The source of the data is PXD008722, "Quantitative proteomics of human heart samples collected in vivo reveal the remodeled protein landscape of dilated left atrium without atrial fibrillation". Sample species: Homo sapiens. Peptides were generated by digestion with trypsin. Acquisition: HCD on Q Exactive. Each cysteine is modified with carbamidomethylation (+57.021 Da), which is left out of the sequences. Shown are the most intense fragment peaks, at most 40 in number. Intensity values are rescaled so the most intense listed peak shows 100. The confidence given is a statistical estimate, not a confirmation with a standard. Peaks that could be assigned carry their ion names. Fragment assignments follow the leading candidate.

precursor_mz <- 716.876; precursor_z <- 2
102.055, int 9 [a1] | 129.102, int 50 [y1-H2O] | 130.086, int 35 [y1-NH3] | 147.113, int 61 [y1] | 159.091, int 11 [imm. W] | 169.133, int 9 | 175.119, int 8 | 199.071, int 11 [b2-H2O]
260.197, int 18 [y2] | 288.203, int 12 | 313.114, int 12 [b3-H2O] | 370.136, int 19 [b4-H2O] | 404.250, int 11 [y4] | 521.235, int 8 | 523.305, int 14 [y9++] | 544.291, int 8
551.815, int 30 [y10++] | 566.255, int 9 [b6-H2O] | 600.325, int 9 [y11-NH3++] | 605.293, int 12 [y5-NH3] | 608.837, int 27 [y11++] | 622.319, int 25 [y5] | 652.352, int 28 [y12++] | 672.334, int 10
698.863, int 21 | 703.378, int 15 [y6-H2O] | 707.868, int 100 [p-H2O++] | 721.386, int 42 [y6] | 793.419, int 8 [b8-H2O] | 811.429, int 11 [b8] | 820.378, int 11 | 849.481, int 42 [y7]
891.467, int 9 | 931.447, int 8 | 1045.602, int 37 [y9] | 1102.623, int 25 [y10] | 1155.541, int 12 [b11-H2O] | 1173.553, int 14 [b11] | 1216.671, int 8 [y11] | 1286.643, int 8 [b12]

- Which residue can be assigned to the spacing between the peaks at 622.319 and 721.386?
  Difference 99.067, in line with valine (V) (residue mass 99.068).

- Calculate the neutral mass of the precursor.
  With 1.00728 as the proton mass, (m/z − 1.00728) × 2 = 1431.737 Da.

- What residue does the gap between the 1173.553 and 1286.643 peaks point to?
  Difference 113.090, in line with leucine or isoleucine (L/I) (residue mass 113.084).

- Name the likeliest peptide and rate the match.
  {"ESNGPVKVW(diox)GSIK": "90%"}

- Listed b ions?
  b8, b11 and b12.